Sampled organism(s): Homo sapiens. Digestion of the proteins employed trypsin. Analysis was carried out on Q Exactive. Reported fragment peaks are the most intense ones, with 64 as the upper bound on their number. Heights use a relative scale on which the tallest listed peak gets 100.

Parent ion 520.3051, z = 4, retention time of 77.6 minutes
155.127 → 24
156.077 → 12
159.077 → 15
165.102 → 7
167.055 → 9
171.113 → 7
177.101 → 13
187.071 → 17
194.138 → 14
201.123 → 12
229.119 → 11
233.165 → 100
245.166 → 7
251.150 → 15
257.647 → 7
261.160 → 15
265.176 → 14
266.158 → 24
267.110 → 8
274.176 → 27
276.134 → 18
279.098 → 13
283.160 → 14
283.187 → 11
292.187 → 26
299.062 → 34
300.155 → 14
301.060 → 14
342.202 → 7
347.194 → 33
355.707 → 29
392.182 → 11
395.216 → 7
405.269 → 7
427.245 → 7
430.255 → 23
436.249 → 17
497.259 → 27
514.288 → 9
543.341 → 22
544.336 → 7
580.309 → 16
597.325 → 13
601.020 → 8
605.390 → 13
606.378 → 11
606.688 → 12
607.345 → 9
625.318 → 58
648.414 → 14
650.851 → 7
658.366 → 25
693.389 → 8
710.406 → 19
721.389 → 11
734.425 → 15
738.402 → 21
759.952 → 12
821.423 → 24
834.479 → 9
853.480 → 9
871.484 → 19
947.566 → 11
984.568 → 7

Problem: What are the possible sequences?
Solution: FIGELGK[+8.0142]LDLIHESILHK[+8.0142]
ID confidence: 99%

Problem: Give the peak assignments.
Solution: {"y1": 155.127, "a2": 233.165, "b2": 261.160, "y2-H2O": 274.176, "y2": 292.187, "internal IGE": 300.155, "internal LDL": 342.202, "y3": 405.269, "y7-H2O++": 427.245, "y7++": 436.249, "y5": 605.390, "y16+++": 606.688, "y6": 734.425, "y13++": 759.952, "y7-H2O": 853.480, "y7": 871.484, "y8": 984.568}

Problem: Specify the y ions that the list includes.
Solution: y1, y2, y3, y5, y6, y7, y8, y13 and y16.